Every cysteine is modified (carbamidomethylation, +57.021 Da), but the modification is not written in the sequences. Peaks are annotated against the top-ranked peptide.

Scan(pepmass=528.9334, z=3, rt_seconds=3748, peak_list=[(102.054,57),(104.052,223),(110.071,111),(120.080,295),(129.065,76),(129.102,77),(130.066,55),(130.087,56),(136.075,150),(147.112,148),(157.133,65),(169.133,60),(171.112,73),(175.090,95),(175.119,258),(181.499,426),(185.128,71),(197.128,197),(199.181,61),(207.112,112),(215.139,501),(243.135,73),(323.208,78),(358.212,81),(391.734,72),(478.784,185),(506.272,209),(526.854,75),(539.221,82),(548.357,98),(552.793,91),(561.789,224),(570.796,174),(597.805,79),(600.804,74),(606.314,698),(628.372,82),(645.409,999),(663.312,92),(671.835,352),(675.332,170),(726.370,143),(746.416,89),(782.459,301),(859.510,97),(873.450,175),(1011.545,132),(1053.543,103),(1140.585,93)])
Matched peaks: 175.12: y(1), 548.36: y(4), 645.41: y(5), 323.21: y(5)^2+, 391.73: y(6)^2+, 1011.55: y(8), 506.27: y(8)^2+, 1140.59: y(9), 570.80: y(9)^2+, 606.31: y(10)^2+, 671.84: y(11)^2+, 243.14: b(2), 561.79: y(9)-H2O^2+, 597.81: y(10)-NH3^2+, 102.05: a(1), 215.14: a(2), 358.21: PFI internal, 104.05: immonium M, 110.07: immonium H, 120.08: immonium F
Sequences that fit:
  EIMAENDHPFIIR	secure, 99%
PTMs: none
Calculated mass: 1583.7766 Da
Error: +1.1 ppm
Cleavages seen: 8 of 12
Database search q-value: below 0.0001
Observed mass: 1583.778 Da

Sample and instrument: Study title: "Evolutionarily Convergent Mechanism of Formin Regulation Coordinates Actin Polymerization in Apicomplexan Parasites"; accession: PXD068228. The specimen is from Toxoplasma gondii ME49. Sample details: strain: ME49; extract: in-gel tryptic digest. Proteins were subjected to digestion with trypsin. The peptides were measured on Orbitrap Eclipse.